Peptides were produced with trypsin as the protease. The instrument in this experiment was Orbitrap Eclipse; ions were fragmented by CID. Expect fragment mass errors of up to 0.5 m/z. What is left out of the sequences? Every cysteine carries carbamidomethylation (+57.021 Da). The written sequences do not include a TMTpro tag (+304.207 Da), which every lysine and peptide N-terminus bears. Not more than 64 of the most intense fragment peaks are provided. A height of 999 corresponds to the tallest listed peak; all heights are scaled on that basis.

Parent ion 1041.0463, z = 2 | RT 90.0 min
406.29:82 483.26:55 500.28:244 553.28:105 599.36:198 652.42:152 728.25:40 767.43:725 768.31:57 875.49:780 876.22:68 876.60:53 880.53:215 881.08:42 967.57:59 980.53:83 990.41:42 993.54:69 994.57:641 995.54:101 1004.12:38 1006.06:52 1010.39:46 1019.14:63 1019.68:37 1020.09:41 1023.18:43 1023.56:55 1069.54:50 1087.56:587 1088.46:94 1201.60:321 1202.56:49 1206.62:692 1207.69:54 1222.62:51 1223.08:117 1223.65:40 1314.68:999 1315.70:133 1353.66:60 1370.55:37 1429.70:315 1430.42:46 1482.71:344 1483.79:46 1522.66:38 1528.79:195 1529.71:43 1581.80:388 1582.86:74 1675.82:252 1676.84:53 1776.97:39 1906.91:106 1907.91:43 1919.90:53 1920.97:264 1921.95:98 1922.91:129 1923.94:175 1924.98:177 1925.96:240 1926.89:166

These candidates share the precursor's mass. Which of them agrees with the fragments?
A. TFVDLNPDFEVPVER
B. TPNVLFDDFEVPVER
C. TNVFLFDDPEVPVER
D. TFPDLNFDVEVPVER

TFVDLNPDFEVPVER (A).

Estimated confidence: 99%
Peaks accounted for: 406.29 b1+, 483.26 y4-NH3+, 500.28 y4+, 553.28 b2+, 599.36 y5+, 652.42 b3+, 767.43 b4+, 768.31 b4+ M+1, 875.49 y7+, 880.53 b5+, 990.41 y8+, 994.57 b6+, 995.54 b6+ M+1, 1069.54 y9-H2O+, 1087.56 y9+, 1088.46 y9+ M+1, 1201.60 y10+, 1202.56 y10+ M+1, 1206.62 b8+, 1207.69 b8+ M+1, 1314.68 y11+, 1315.70 y11+ M+1, 1353.66 b9+, 1429.70 y12+, 1482.71 b10+, 1483.79 b10+ M+1, 1528.79 y13+, 1529.71 y13+ M+1, 1581.80 b11+, 1582.86 b11+ M+1, 1675.82 y14+, 1676.84 y14+ M+1, 1906.91 b14+, 1907.91 b14+ M+1